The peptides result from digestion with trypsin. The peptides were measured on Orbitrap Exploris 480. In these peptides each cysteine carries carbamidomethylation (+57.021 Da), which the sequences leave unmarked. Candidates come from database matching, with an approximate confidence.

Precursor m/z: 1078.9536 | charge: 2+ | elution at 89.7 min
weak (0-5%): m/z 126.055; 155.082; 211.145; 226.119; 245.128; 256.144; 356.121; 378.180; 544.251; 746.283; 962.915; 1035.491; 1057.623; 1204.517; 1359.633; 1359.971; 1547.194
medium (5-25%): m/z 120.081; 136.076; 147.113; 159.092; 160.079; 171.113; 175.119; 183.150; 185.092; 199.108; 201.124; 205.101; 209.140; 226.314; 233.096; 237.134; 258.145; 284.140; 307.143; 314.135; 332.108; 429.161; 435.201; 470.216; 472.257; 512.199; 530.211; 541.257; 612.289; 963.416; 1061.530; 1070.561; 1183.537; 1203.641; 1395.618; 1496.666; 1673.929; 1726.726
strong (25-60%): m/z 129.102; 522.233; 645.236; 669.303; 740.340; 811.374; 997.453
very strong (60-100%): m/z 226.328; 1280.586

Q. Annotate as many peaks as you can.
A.
- 147.113: y1 +K
- 307.143: y2 +C
- 378.180: y3 +A
- 435.201: y4 +G
- 522.233: y5 +S
- 669.303: y6 +F
- 740.340: y7 +A
- 811.374: y8 +A
- 997.453: y9 +W
- 1183.537: y10 +W
- 1280.586: y11 +P
- 1395.618: y12 +D
- 1496.666: y13 +T
- 1726.726: y15 +DD
- 962.915: y17++ +PT
- 233.096: b2 +MT
- 129.102: y1-H2O
- 205.101: a2
- 171.113: int TP-CO
- 199.108: int TP
- 256.144: int PW-CO
- 284.140: int PW
- 314.135: int PTD
- 332.108: int TDD
- 429.161: int PTDD
- 470.216: int PWW
- 530.211: int PTDDT
- 541.257: int PWWA
- 612.289: int PWWAA
- 645.236: int PTDDTD
- 120.081: imm F
- 159.092: imm W
- 963.416: y17++ iso1

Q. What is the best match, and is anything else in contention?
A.
- MTPTDDTDPWWAAFSGACK (0.99)

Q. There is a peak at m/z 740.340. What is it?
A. Ion: y7. m/z: 740.340. Corresponds to the last 7 residues (AFSGACK), charge 1+.